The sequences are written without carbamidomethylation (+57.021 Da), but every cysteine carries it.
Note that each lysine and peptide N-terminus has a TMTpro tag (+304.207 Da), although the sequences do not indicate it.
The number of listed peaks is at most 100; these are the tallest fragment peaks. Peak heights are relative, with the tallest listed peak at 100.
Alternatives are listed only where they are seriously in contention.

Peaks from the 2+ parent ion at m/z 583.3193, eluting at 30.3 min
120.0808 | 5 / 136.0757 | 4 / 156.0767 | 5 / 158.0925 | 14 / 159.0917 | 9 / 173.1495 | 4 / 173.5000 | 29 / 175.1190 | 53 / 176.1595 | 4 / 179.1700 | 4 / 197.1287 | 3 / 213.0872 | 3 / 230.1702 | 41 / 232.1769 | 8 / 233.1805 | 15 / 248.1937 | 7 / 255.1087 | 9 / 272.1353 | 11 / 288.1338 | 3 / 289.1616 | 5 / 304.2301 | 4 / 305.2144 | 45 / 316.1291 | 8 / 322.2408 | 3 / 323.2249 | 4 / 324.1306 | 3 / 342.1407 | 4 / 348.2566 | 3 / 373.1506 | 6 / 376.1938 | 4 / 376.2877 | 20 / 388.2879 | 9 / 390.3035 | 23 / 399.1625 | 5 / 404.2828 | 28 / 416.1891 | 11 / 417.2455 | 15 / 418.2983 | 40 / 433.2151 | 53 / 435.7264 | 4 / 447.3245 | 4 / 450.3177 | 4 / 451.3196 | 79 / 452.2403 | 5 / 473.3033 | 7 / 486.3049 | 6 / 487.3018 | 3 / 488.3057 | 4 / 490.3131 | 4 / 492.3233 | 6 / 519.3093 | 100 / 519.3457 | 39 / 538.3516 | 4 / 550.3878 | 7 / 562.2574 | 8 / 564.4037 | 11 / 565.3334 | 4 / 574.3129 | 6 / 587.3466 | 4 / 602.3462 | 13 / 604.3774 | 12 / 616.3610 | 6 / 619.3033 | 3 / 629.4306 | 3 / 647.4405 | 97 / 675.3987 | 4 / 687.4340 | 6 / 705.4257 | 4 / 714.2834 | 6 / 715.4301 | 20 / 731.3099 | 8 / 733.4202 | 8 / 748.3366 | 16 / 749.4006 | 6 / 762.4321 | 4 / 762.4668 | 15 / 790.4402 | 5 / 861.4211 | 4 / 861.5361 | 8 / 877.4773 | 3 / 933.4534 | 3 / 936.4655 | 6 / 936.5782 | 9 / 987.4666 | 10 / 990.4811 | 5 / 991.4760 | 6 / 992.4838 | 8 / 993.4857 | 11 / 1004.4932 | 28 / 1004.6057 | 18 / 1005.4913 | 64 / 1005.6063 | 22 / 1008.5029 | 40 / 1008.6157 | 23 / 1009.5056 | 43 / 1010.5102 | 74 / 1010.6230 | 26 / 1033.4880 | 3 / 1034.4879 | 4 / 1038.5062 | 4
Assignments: 175.1190 y1 +R; 289.1616 y2 +N; 376.1938 y3 +S; 433.2151 y4 +G; 562.2574 y5 +E; 748.3366 y6 +W; 418.2983 b1 +I; 604.3774 b2 +W; 733.4202 b3 +E; 790.4402 b4 +G; 877.4773 b5 +S; 158.0925 y1-NH3; 272.1353 y2-NH3; 416.1891 y4-NH3; 731.3099 y6-NH3; 390.3035 a1; 705.4257 a3; 574.3129 precursor-H2O++; 159.0917 W immonium; 305.2144 cleaved tag
ID: IWEGSNR - 99%
Matched intensity: 23%; From protein: Protein kinase C delta type (Prkcd, P09215); Location: 335-341; Species: Rattus norvegicus; Measured neutral mass: 1164.624 Da; Order not shown by the fragments: none

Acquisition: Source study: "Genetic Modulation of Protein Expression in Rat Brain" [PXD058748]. The sample derives from Rattus norvegicus. Sample details: material: whole brain. The digest was prepared with trypsin. Acquisition: HCD on Orbitrap Fusion.